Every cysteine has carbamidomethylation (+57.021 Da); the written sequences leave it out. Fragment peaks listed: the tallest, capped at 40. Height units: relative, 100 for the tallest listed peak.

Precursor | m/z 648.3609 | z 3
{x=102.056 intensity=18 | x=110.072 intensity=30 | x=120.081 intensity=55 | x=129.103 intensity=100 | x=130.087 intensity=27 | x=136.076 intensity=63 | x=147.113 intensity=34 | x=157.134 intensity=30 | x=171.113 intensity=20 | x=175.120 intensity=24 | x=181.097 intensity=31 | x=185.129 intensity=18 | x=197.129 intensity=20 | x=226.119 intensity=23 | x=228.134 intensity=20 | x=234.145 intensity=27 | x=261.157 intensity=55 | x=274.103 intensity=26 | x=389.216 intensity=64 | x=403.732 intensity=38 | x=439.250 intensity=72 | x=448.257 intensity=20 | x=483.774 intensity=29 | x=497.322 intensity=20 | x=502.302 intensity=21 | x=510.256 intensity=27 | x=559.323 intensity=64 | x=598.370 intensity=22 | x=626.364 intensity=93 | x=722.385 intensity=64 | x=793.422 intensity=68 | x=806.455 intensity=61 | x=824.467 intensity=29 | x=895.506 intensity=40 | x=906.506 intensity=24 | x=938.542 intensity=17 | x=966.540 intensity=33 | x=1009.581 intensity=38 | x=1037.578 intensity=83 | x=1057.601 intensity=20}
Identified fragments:
imm(E): 102.056
y1-H2O: 129.103
y1-NH3: 130.087
imm(Y): 136.076
y1: 147.113
AI-CO internal: 157.134
GL internal: 171.113
AI internal: 185.129
IN internal: 228.134
y2: 261.157
y4: 389.216
b7-H2O(2+): 403.732
b8-H2O(2+): 439.250
b8(2+): 448.257
b9(2+): 483.774
b4: 497.322
y5: 502.302
y6: 559.323
a5: 598.370
b5: 626.364
y7: 722.385
y8: 793.422
b16(2+): 806.455
b7: 824.467
b8: 895.506
y9: 906.506
a9: 938.542
b9: 966.540
a10: 1009.581
b10: 1037.578
Match: RIINEPTAAAIAYGLGANK
Assignment confidence: very high
Could also be: none
Modifications: none; Theoretical neutral mass: 1942.0636 Da; Mass error: -1.4 ppm; Backbone bonds with an ion: 14 of 18; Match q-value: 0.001; Protein's organism: Neurospora crassa

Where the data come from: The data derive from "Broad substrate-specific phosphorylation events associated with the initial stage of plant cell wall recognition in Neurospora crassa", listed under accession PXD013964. Organism(s): Neurospora crassa. Recorded for this sample: strain: FGSC 2489; genotype: wild type; medium: Vogel's salts, pre-grown on 2% sucrose; treatment: cellobiose; dose: 0.5%; time: 2 minute. Proteolytic enzyme: trypsin. Which instrument? Q Exactive.